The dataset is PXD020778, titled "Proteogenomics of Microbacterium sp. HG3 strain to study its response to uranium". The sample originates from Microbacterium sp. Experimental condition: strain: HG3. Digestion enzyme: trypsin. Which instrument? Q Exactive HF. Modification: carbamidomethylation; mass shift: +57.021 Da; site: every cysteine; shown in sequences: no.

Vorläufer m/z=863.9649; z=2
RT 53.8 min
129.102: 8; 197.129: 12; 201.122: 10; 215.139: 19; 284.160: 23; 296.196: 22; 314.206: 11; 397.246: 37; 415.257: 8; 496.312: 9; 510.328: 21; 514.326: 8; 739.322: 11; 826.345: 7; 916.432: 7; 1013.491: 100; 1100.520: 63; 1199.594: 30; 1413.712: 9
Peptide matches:
1. ITVTLVSPPTEQADQK	good
Molecular formula: C75H127N19O27
Matched intensity: 92%
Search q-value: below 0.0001
Residues the ladder does not order: I1-T2, P9-K16
Peak annotations:
- y9, 1013.49
- y10, 1100.52
- b4-H2O, 397.25
- y11, 1199.59
- internal VSP, 284.16
- b3-H2O, 296.20
- b5-H2O, 510.33
- b2, 215.14
- b2-H2O, 197.13
- b3, 314.21
- internal TV, 201.12
- y13, 1413.71
- b4, 415.26
- y1-H2O, 129.10
- y8, 916.43